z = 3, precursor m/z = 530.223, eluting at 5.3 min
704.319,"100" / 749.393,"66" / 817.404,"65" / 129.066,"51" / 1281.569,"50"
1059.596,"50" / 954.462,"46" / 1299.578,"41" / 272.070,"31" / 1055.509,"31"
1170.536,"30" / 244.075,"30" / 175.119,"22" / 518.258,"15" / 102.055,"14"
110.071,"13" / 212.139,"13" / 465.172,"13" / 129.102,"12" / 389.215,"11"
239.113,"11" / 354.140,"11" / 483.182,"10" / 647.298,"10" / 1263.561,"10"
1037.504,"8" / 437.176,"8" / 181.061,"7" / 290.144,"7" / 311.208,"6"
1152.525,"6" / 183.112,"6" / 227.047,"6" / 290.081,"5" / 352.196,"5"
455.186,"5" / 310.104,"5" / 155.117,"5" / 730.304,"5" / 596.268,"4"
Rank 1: EC(+57.02)EDTHLGEEVDR
Probability correct: 0.99
Other contenders: -
Calculated monoisotopic mass: 1587.6471 Da; Intensity explained: 65%; Backbone bonds with an ion: 12 of 12; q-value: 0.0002; Precursor neutral mass: 1587.647 Da; Stretches of unproven order: none
Fragment ions:
mz,ion
102.055,a1
110.071,immonium H
175.119,y1
239.113,TH internal
272.070,b2-H2O
290.081,b2
290.144,y2
352.196,THL internal
354.140,DTH internal
389.215,y3
483.182,EDTH internal
518.258,y4
647.298,y5
704.319,y6
730.304,y12^2
817.404,y7
954.462,y8
1037.504,y9-H2O
1055.509,y9
1152.525,y10-H2O
1170.536,y10
1281.569,y11-H2O
1299.578,y11

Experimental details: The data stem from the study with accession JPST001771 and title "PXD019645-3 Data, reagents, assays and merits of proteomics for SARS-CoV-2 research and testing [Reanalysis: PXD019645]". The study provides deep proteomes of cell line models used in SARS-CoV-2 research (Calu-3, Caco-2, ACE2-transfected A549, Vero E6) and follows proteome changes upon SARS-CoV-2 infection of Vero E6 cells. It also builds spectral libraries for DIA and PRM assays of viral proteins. Sample conditions: material: cells. Cleavage enzyme: trypsin. The mass spectrometer used for acquisition was Orbitrap Fusion Lumos.